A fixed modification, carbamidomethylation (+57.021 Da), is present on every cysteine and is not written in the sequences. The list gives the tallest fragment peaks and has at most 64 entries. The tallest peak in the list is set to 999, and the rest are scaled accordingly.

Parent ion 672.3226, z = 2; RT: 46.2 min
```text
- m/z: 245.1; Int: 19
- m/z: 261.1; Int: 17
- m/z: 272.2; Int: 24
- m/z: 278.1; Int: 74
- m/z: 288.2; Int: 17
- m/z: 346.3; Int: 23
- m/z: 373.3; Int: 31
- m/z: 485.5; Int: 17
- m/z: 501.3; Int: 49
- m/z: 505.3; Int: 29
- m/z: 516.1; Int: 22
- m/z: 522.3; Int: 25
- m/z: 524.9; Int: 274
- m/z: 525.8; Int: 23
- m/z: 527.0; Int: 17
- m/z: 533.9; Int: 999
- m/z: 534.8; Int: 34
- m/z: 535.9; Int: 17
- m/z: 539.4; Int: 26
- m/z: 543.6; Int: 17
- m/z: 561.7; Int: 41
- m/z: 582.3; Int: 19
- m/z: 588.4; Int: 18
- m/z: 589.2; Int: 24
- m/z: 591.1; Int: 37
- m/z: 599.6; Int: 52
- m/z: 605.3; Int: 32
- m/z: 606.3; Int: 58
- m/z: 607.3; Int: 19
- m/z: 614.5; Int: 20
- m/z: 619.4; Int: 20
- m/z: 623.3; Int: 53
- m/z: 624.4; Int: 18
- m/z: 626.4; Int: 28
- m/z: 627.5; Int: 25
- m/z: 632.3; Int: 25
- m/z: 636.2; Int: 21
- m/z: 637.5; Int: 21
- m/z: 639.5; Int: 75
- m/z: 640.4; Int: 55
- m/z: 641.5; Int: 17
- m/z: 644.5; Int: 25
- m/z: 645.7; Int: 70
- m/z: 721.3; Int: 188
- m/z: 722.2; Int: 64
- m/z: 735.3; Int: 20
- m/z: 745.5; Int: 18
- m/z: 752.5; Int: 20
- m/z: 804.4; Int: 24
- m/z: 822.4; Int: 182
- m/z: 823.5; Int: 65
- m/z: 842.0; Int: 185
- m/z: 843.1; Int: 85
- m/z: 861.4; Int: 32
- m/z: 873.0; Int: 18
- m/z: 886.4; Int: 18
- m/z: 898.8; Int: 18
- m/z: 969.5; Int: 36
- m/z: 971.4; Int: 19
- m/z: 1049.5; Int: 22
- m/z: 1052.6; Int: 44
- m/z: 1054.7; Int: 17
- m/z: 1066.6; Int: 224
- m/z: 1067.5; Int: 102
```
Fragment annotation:
y2 +PR: 272.2
y3 +T: 373.3
y4 +Q: 501.3
y6 +GY: 721.3
y7 +T: 822.4
y8 +F: 969.5
y9 +P: 1066.6
y9^2+: 533.9
b2 +YN: 278.1
b4 +PF: 522.3
b5 +T: 623.3
b8 +GYQ: 971.4
y7-H2O: 804.4
y9-NH3: 1049.5
y9-H2O^2+: 524.9
b4-NH3: 505.3
b5-H2O: 605.3
b5-NH3: 606.3
b5-NH3 isotope: 607.3
b5 isotope: 624.4
y6 isotope: 722.2
y7 isotope: 823.5
y9 isotope: 1067.5
Best hit: YNPFTGYQTPR
Conf.: 99%
Modified residues: none
Chemical formula: C62H86N16O18
Precursor mass error: +0.0 ppm
Share of listed intensity explained: 66%
Bonds covered: 7 of 10
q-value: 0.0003
Order not fixed by the main ion series: Y1-N2, G6-Y7, P10-R11

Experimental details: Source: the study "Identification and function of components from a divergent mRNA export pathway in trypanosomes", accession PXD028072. Sample origin: Trypanosoma cruzi Dm28c. Experimental condition: strain: Dm28c; treatment: pull-down bait TcSub2. Proteins were proteolysed with trypsin. Measurements were performed with LTQ Orbitrap XL ETD as the instrument. Fragment masses are of low resolution, good to about 0.5 m/z.